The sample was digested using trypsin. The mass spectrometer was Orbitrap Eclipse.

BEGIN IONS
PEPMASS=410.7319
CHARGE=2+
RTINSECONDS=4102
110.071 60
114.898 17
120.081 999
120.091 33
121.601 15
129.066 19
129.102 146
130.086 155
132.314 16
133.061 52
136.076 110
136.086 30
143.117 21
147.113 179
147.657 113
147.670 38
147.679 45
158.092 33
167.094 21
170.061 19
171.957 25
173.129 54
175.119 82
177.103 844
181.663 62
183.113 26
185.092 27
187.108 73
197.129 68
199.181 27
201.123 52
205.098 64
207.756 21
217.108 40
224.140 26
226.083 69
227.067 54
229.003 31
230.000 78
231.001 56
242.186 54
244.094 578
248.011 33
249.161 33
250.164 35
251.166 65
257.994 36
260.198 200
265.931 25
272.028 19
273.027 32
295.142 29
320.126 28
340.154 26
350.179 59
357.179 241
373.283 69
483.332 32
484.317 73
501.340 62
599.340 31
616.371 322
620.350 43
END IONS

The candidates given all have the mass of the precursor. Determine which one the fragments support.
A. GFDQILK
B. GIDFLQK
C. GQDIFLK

Chosen: A (GFDQILK). Matched b and y ion counts: 7 for A, 1 for B and 2 for C.

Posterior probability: 99%
Fragment ions:
  120.081 imm. F
  129.102 y1-H2O
  130.086 y1-NH3
  147.113 y1
  177.103 a2
  205.098 b2
  242.186 y2-H2O
  244.094 internal DQ
  260.198 y2
  320.126 b3
  357.179 internal DQI
  373.283 y3
  483.332 y4-H2O
  484.317 y4-NH3
  501.340 y4
  599.340 y5-NH3
  616.371 y5